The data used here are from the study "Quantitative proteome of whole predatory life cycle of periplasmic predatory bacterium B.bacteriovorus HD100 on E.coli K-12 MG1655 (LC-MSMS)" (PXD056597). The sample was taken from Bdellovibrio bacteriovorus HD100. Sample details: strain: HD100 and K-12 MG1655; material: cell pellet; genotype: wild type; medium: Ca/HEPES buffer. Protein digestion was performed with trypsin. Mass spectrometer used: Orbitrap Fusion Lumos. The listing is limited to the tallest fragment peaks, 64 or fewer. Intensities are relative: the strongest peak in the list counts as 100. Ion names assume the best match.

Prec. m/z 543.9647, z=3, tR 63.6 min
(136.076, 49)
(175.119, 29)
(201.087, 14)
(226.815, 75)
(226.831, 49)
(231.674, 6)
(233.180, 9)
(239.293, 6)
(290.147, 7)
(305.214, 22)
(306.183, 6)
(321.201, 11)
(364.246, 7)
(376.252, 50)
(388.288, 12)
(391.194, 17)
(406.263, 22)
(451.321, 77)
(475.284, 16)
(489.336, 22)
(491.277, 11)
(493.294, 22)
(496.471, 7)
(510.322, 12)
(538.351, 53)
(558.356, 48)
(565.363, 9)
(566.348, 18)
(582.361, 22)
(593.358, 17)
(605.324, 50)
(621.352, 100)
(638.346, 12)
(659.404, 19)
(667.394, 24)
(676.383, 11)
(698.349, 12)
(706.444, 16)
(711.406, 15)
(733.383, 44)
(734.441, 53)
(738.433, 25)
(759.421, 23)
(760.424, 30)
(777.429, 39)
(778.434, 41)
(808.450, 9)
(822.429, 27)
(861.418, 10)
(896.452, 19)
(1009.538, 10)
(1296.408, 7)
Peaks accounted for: 175.119 y1 | 290.147 y2 | 391.194 y3 | 605.324 y5 | 733.383 y6 | 896.452 y7 | 1009.538 y8 | 406.263 b1 | 493.294 b2 | 621.352 b3 | 734.441 b4 | 475.284 b2-18 | 593.358 a3 | 706.444 a4 | 136.076 Y immonium | 305.214 tag ion
Proposed peptide: [TMTpro]-TSQLYQTLTDR
Confidence: confident
Theoretical neutral mass: 1628.8694 Da
Precursor error: +1.7 ppm
Share of listed intensity explained: 37%
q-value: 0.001
Protein match: FecR protein domain-containing protein (Bd2101, Q6MLB3)
Residues: 194-204
Species: Bdellovibrio bacteriovorus
Measured neutral mass: 1628.872 Da
Order taken from the database: T7-L8